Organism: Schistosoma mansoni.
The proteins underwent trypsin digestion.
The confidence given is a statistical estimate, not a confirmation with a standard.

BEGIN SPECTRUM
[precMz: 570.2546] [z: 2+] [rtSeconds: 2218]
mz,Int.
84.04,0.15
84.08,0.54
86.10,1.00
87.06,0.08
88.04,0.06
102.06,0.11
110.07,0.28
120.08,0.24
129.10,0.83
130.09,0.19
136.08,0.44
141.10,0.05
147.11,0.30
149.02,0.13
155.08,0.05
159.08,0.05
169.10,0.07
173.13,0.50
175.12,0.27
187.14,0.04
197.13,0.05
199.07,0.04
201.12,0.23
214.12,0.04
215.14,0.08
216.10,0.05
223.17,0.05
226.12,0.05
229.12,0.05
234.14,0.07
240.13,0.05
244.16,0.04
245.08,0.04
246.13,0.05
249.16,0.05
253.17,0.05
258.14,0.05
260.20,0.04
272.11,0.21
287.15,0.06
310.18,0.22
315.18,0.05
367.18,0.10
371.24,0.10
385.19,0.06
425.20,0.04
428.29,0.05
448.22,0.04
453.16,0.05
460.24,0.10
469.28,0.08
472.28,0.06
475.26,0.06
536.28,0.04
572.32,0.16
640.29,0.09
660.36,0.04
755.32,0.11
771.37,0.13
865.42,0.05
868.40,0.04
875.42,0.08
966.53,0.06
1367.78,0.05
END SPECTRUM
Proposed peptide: C(+39.99)KIDGGTDYK (0.75)
Peak annotations:
86.10  L/I immonium
129.10  y1-H2O
84.08  K-NH3 immonium
136.08  Y immonium
147.11  y1
310.18  y2
272.11  b2
130.09  y1-NH3
755.32  y7
367.18  b3-H2O
640.29  y6
88.04  D immonium
385.19  b3
216.10  internal-GGT
868.40  y8
425.20  y3